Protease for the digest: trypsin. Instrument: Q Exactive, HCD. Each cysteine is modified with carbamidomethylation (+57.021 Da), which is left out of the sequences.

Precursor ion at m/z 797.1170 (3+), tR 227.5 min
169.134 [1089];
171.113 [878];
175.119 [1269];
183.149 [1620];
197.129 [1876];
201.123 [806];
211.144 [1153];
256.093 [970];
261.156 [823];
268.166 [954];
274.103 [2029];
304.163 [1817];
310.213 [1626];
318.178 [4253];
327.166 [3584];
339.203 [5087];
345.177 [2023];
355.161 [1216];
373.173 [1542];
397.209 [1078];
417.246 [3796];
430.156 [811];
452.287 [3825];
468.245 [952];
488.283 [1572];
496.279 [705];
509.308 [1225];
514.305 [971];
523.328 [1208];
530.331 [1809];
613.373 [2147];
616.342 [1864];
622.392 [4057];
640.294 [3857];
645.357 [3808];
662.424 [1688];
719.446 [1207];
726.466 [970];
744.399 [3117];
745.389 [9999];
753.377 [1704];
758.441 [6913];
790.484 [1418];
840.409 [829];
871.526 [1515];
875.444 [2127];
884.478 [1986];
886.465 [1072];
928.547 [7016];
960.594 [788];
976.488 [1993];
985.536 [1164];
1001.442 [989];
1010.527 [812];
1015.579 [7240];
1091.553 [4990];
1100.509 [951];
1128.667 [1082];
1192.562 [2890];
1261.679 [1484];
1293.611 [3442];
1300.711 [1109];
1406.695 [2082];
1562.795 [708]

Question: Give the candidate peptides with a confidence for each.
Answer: AVPIQLPIGAEGDLSGIIDLVGNK
Confidence: firm, 99%
Competing matches: n/a

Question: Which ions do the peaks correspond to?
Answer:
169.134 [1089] [?];
171.113 [878] [b2];
175.119 [1269] [?];
183.149 [1620] [?];
197.129 [1876] [?];
201.123 [806] [?];
211.144 [1153] [?];
256.093 [970] [?];
261.156 [823] [y2];
268.166 [954] [b3];
274.103 [2029] [?];
304.163 [1817] [?];
310.213 [1626] [int. VPI];
318.178 [4253] [y3];
327.166 [3584] [?];
339.203 [5087] [int. PIQ];
345.177 [2023] [?];
355.161 [1216] [?];
373.173 [1542] [int. GDLS];
397.209 [1078] [?];
417.246 [3796] [y4];
430.156 [811] [?];
452.287 [3825] [int. PIQL];
468.245 [952] [int. PIGAE];
488.283 [1572] [?];
496.279 [705] [?];
509.308 [1225] [b5];
514.305 [971] [?];
523.328 [1208] [?];
530.331 [1809] [y5];
613.373 [2147] [?];
616.342 [1864] [?];
622.392 [4057] [b6];
640.294 [3857] [?];
645.357 [3808] [y6];
662.424 [1688] [int. PIQLPI];
719.446 [1207] [b7];
726.466 [970] [?];
744.399 [3117] [?];
745.389 [9999] [?];
753.377 [1704] [?];
758.441 [6913] [y7];
790.484 [1418] [?];
840.409 [829] [?];
871.526 [1515] [y8];
875.444 [2127] [?];
884.478 [1986] [y18(2+)];
886.465 [1072] [?];
928.547 [7016] [y9];
960.594 [788] [b10];
976.488 [1993] [?];
985.536 [1164] [?];
1001.442 [989] [?];
1010.527 [812] [?];
1015.579 [7240] [y10];
1091.553 [4990] [?];
1100.509 [951] [?];
1128.667 [1082] [y11];
1192.562 [2890] [?];
1261.679 [1484] [b13];
1293.611 [3442] [?];
1300.711 [1109] [y13];
1406.695 [2082] [?];
1562.795 [708] [?]

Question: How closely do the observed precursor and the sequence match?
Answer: From the calculated m/z, 797.1161, an error of +1.1 ppm follows.